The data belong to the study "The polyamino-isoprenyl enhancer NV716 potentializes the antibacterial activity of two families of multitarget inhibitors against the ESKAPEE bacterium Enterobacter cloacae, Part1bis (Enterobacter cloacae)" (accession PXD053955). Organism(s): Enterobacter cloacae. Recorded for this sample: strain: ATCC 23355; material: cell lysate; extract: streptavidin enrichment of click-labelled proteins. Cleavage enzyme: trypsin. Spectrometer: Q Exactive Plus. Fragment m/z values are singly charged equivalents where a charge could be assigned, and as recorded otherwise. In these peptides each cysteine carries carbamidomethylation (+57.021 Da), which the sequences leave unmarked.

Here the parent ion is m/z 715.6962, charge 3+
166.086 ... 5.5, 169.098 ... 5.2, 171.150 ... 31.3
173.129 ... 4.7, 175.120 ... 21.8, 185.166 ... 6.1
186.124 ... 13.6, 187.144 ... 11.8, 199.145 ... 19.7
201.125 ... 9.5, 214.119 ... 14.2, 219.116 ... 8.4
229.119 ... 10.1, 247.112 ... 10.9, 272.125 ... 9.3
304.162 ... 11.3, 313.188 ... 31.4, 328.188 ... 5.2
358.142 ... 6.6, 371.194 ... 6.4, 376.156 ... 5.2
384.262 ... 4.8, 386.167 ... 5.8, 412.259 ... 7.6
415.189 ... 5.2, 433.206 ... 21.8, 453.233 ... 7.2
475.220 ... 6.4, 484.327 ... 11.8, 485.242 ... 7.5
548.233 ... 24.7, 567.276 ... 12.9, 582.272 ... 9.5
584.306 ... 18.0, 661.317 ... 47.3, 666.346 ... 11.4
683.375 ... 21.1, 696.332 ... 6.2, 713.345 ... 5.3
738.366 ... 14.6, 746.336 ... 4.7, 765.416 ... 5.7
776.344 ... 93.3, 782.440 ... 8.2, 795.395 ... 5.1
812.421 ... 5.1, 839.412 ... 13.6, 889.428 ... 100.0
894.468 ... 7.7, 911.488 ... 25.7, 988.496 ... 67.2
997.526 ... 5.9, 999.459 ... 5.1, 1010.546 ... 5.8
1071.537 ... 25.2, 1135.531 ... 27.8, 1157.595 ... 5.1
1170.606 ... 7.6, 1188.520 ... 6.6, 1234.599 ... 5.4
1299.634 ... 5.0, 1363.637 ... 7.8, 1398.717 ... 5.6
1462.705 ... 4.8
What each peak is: 175.120 -> y1 | 304.162 -> y2 | 433.206 -> y3 | 548.233 -> y4 | 661.317 -> y5 | 776.344 -> y6 | 889.428 -> y7 | 988.496 -> y8 | 1135.531 -> y9 | 1234.599 -> y10 | 1363.637 -> y11 | 1462.705 -> y12 | 199.145 -> b2 | 313.188 -> b3 | 412.259 -> b4 | 584.306 -> b6 | 683.375 -> b7 | 782.440 -> b8 | 911.488 -> b9 | 1010.546 -> b10 | 1157.595 -> b11 | 1071.537 -> y9-CH4SO | 1170.606 -> y10-CH4SO | 1398.717 -> y12-CH4SO | 567.276 -> b6-NH3 | 666.346 -> b7-NH3 | 765.416 -> b8-NH3 | 171.150 -> a2 | 384.262 -> a4 | 186.124 -> internal VN-CO | 201.125 -> internal VE-CO | 214.119 -> internal VN | 219.116 -> internal VM[+15.9949]-CO | 229.119 -> internal VE | 247.112 -> internal VM[+15.9949] | 272.125 -> internal VGD | 328.188 -> internal VVE | 358.142 -> internal EVM[+15.9949]-H2O | 371.194 -> internal VGDV | 376.156 -> internal EVM[+15.9949] | 386.167 -> internal NVGD | 475.220 -> internal VEVM[+15.9949]
Potential peptides:
* VVNVGDVVEVM[+15.9949]VLDIDEER, probability 99%
Modified residues: oxidation on M11; Precursor mass error: -0.2 ppm; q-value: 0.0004; Protein match: 30S ribosomal protein S1 (rpsA, A0A144M1H7); Protein positions: 321-339